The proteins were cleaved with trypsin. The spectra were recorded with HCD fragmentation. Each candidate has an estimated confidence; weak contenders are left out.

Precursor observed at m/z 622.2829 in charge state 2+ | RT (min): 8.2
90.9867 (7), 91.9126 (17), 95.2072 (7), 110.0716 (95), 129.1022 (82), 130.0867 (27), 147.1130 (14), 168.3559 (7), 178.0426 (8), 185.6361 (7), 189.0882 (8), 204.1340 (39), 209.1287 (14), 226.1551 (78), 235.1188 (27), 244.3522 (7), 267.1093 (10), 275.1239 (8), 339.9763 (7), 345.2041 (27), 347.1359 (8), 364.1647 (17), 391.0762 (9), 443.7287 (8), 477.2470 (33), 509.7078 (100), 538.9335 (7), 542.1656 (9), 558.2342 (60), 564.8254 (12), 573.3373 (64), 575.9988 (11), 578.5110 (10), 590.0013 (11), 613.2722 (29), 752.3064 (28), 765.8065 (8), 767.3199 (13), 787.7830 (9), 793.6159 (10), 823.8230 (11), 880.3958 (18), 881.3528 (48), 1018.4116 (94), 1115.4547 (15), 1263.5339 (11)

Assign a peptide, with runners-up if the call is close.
{"KPHEC[Carbamidomethyl]DLC[Carbamidomethyl]GK": "confident"}

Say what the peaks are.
{"imm H": 110.0716, "y1-H2O+": 129.1022, "y1-NH3+": 130.0867, "y1+": 147.1130, "y2+": 204.1340, "b2-NH3+": 209.1287, "b2+": 226.1551, "internal-PH": 235.1188, "internal-HE": 267.1093, "b3-H2O+": 345.2041, "y3-NH3+": 347.1359, "y3+": 364.1647, "y4+": 477.2470, "y8++": 509.7078, "internal-HEC[Carbamidomethyl]D": 542.1656, "y9++": 558.2342, "parent-H2O++": 613.2722, "y6+": 752.3064, "b6+": 767.3199, "b7+": 880.3958, "y7+": 881.3528, "y8+": 1018.4116, "y9+": 1115.4547}

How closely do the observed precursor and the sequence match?
Expected m/z 622.2815; deviation +2.2 ppm.